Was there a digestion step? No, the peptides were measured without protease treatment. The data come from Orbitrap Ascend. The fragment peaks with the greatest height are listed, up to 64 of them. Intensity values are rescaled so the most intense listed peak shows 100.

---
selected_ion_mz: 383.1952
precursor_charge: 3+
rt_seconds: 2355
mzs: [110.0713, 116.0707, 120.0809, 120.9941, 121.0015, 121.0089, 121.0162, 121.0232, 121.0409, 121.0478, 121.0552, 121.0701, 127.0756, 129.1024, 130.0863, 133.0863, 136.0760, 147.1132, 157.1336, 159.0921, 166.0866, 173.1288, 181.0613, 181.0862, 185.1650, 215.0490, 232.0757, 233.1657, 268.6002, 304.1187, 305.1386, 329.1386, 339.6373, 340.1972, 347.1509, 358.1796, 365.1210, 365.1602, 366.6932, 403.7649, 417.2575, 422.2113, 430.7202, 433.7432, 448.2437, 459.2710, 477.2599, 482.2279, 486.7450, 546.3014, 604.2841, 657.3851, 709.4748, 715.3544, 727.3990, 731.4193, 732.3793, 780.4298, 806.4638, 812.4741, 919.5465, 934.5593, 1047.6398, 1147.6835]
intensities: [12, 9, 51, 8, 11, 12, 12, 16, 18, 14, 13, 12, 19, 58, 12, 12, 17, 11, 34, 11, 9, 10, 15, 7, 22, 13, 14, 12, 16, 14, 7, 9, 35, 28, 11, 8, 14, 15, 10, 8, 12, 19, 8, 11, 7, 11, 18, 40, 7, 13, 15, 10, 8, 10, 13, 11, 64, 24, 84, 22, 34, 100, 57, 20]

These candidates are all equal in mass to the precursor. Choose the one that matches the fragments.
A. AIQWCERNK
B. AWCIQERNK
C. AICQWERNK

Option C, AICQWERNK. The matched b and y ions number 4 for A, 3 for B and 7 for C.

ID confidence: almost certain, 99%
Fragment ions: 732.3793 (y5), 129.1024 (y1-H2O), 482.2279 (y7++), 157.1336 (a2), 422.2113 (y6-NH3++), 546.3014 (y4), 130.0863 (y1-NH3), 417.2575 (y3), 159.0921 (Imm-W), 147.1132 (y1), 715.3544 (y5-NH3), 366.6932 (y5++), 430.7202 (y6++), 358.1796 (y5-NH3++)